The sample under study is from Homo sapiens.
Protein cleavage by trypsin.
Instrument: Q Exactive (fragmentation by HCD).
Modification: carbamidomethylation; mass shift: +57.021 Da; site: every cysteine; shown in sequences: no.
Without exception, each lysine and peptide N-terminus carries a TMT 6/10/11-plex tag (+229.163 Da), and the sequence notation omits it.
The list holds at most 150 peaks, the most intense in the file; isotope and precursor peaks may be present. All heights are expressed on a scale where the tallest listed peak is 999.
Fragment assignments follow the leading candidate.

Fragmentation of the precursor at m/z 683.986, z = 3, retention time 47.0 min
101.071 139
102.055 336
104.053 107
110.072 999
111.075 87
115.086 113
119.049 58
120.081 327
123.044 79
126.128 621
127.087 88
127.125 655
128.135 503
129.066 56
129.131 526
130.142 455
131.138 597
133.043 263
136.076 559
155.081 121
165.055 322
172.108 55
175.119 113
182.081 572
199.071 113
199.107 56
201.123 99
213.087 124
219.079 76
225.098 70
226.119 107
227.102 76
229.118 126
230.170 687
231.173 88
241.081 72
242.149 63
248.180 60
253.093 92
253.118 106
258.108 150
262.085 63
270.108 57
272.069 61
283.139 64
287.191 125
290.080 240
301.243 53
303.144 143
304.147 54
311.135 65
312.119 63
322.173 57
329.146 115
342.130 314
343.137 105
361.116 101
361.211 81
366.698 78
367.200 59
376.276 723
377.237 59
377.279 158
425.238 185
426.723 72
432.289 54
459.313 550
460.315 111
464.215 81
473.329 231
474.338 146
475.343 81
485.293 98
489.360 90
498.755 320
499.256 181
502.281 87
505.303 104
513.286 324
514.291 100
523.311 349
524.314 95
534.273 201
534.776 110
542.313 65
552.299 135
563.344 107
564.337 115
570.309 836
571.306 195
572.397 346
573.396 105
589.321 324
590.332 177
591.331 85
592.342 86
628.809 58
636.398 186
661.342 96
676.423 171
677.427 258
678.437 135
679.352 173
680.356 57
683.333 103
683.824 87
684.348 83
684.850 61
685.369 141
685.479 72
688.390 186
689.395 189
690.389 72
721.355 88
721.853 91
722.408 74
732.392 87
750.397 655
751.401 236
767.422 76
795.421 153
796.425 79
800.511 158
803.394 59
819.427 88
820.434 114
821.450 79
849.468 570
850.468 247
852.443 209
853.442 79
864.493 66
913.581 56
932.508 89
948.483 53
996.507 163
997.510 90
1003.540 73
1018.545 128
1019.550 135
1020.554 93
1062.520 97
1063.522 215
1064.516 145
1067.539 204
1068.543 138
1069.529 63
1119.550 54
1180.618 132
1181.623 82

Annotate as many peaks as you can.
230.170 -> intact tag | 127.125 -> reporter | 750.397 -> b5+ | 126.128 -> reporter | 131.138 -> reporter | 182.081 -> y1+ | 849.468 -> b6+ | 136.076 -> imm(Y) | 129.131 -> reporter | 128.135 -> reporter | 130.142 -> reporter | 102.055 -> imm(E) | 120.081 -> imm(F) | 133.043 -> imm(C(cam)) | 850.468 -> b6+ M+1 | 751.401 -> b5+ M+1 | 1067.539 -> b8+ | 679.352 -> b4+ | 996.507 -> b7+ | 101.071 -> imm(Q) | 1068.543 -> b8+ M+1 | 1180.618 -> b9+ | 329.146 -> QEA internal | 564.337 -> a3+ | 104.053 -> imm(M) | 253.118 -> y2+ | 505.303 -> b2+ | 361.116 -> EAC internal | 661.342 -> b4-H2O+ | 997.510 -> b7+ M+1 | 932.508 -> b7-CH4SO+ | 231.173 -> intact tag M+1 | 732.392 -> b5-H2O+ | 1181.623 -> b9+ M+1 | 722.408 -> a5+ | 1003.540 -> b8-CH4SO+ | 311.135 -> QEA-H2O internal | 377.237 -> b1+ | 680.356 -> b4+ M+1

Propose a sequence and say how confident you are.
FQSSAVM(+15.99)ALQEACEAY [very strong, 99%]

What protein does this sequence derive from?
Histone H3.1 (H3C1, P68431), residues 85 to 100.